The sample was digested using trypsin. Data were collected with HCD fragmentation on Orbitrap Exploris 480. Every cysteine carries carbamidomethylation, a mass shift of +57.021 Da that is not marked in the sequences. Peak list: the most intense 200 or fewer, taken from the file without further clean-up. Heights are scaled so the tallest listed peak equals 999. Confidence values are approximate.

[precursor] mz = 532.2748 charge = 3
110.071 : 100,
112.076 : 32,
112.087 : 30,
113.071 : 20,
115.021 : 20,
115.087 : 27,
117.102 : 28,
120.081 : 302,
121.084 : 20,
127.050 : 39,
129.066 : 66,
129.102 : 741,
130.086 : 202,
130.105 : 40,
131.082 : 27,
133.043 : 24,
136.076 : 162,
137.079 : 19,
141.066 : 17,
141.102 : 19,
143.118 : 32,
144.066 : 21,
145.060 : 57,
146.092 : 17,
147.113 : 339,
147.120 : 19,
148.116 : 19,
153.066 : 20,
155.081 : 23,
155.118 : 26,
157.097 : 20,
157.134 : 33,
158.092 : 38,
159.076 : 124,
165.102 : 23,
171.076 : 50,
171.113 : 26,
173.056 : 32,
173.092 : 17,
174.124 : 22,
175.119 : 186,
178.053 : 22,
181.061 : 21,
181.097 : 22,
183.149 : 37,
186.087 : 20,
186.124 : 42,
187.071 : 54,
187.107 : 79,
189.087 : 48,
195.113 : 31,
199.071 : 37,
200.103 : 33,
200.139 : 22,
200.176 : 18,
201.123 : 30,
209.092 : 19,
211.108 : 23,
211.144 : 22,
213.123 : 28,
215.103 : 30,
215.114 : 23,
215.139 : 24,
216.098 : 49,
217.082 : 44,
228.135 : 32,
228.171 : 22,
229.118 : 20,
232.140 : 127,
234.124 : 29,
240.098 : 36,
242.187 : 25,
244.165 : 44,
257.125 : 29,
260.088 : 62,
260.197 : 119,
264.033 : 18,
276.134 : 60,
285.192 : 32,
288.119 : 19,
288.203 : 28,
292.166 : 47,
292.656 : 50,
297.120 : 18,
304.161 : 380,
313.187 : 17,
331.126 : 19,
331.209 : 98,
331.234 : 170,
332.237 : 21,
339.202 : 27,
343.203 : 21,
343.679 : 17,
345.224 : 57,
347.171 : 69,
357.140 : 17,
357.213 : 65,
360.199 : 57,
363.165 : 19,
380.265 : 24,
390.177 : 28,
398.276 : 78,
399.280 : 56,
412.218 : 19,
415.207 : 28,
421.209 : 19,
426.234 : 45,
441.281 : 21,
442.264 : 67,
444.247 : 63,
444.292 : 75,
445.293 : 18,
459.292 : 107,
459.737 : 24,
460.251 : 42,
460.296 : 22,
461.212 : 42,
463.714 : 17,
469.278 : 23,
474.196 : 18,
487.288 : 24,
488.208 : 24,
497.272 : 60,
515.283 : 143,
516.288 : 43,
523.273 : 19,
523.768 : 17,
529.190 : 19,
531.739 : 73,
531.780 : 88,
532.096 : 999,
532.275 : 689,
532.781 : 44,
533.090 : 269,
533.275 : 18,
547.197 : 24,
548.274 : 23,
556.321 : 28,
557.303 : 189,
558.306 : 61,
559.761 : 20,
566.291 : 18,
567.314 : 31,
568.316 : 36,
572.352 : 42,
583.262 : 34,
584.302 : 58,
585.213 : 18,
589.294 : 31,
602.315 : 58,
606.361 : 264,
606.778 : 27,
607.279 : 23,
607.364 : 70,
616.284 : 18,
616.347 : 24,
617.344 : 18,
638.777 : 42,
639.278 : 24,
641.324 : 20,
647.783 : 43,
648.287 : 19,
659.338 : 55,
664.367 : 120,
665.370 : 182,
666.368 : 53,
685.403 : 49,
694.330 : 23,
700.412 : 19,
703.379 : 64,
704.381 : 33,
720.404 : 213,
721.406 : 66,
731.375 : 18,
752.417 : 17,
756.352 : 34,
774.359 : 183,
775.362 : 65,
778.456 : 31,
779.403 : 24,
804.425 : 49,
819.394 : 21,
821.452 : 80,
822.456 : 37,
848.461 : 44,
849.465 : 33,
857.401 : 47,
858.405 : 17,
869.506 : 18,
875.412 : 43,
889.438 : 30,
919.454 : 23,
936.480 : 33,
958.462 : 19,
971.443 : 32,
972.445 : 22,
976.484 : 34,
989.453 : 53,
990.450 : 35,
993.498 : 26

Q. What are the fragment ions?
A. 129.102 (y1-H2O), 532.275 (p³⁺), 147.113 (y1), 120.081 (imm(F)), 606.361 (y5), 720.404 (y6), 130.086 (y1-NH3), 774.359 (b8), 331.234 (y3), 515.283 (b5), 260.197 (y2), 459.292 (y4), 821.452 (y7), 607.364 (y5 isotope), 347.171 (internal-FQA), 442.264 (y4-NH3), 721.406 (y6 isotope), 357.213 (b3), 775.362 (b8 isotope), 703.379 (y6-NH3), 444.247 (b4), 260.088 (internal-SGD), 497.272 (b5-H2O), 584.302 (b6-H2O), 602.315 (b6), 659.338 (b7), 989.453 (b10), 292.656 (b6-H2O²⁺), 804.425 (y7-NH3), 216.098 (internal-ASG), 857.401 (b9-H2O), 426.234 (b4-H2O), 875.412 (b9), 516.288 (b5 isotope), 461.212 (internal-NFQA), 130.105 (y1-H2O isotope), 822.456 (y7 isotope), 990.450 (b10 isotope), 756.352 (b8-H2O), 704.381 (y6-NH3 isotope), 936.480 (y8), 971.443 (b10-H2O), 390.177 (internal-NFQ), 339.202 (b3-H2O), 993.498 (y9), 242.187 (y2-H2O), 487.288 (a5), 459.737 (y8-H2O²⁺), 919.454 (y8-NH3), 228.171 (b2), 211.144 (b2-NH3), 460.296 (y4 isotope), 972.445 (b10-H2O isotope), 441.281 (y4-H2O), 332.237 (y3 isotope), 559.761 (b11-H2O²⁺), 641.324 (b7-H2O), 121.084 (imm(F) isotope), 363.165 (internal-TNF), 148.116 (y1 isotope), 331.126 (internal-DTN), 288.119 (internal-ESA), 200.176 (a2), 313.187 (internal-QAL), 858.405 (b9-H2O isotope)

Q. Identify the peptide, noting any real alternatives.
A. KVESASGDTNFQALK
Confidence: confident